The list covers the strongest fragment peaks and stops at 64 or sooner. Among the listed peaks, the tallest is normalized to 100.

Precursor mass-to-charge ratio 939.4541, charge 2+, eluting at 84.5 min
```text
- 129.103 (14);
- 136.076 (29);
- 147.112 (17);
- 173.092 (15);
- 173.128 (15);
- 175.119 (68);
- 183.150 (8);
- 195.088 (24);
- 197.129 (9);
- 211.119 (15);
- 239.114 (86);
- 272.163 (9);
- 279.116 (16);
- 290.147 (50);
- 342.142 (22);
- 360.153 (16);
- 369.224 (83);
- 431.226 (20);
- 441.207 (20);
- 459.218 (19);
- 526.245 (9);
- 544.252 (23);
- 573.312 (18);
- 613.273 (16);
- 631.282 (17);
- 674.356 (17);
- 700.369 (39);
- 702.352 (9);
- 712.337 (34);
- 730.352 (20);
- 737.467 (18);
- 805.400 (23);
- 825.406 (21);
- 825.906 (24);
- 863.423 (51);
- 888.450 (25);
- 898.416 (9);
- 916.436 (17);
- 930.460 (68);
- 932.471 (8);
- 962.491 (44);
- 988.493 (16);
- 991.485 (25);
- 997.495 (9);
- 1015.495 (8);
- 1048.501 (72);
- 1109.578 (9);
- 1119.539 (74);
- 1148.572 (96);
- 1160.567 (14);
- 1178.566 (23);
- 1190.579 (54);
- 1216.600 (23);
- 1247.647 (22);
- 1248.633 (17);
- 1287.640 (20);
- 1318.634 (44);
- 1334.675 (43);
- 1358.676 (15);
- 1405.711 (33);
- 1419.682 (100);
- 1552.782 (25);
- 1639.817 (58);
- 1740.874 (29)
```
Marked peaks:
175.119 y1
290.147 y2
700.369 y6
863.423 y7
962.491 y8
1148.572 y9
1247.647 y10
1334.675 y11
1405.711 y12
1552.782 y13
1639.817 y14
1740.874 y15
239.114 b2
544.252 b5
631.282 b6
730.352 b7
916.436 b8
1015.495 b9
1178.566 b10
526.245 b5-H2O
613.273 b6-H2O
712.337 b7-H2O
898.416 b8-H2O
997.495 b9-H2O
1160.567 b10-H2O
211.119 a2
930.460 p-H2O++
197.129 int PV
136.076 Y immonium
Proposed sequence: HTSFASVWVYPVVDDR
Confidence: 90%
Modifications: none; Monoisotopic mass: 1876.9108 Da; Cleavages seen: 12 of 15; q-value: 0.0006; Order taken from the database: P11-D14

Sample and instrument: Source organism: Methylocystis hydrogenophila. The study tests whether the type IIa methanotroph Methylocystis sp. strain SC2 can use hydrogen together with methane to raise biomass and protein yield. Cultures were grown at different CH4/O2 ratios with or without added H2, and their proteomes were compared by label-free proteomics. Sample details: strain: SC2; material: cells. Enzyme used for proteolysis: trypsin. The instrument was Q Exactive.